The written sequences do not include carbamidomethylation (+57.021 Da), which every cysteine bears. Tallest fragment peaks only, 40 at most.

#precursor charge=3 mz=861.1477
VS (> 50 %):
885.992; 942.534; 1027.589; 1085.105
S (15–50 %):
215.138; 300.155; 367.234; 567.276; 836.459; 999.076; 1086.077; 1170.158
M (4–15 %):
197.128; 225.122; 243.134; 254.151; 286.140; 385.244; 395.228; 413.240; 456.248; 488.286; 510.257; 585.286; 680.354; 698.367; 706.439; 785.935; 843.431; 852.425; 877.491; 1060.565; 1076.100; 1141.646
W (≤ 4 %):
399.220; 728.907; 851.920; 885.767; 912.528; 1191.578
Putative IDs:
#1 ELGIDGLIVTNTTVSRPTGLQGALR (0.90)
Mods: none
Precursor mass error: -0.9 ppm
Bonds covered: 11 of 24
Species: Cricetulus griseus
Measured neutral mass: 2580.421 Da
Order not shown by the fragments: E1-L2, T12-R16, P17-R25
Assignments: 215.14: a2; 225.12: b2-H2O; 243.13: b2; 286.14: GID internal; 300.16: b3; 385.24: a4; 395.23: b4-H2O; 399.22: LGID internal; 413.24: b4; 510.26: b5-H2O; 567.28: b6-H2O; 585.29: b6; 680.35: b7-H2O; 698.37: b7; 728.91: y14^2; 785.94: y15^2; 836.46: y16^2; 885.99: y17^2; 912.53: y9; 942.53: y18^2; 999.08: y19^2; 1027.59: y20^2; 1076.10: y21-H2O^2; 1085.11: y21^2; 1141.65: y22^2; 1170.16: y23^2

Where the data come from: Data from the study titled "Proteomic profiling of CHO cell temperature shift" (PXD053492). Sample species: Cricetulus griseus. The sample: strain: CHO-K1 (monoclonal antibody producing); material: cells; medium: SFM-II; treatment: 37 °C (no shift). Protein cleavage by trypsin. Spectra from Orbitrap Eclipse, fragmentation method HCD.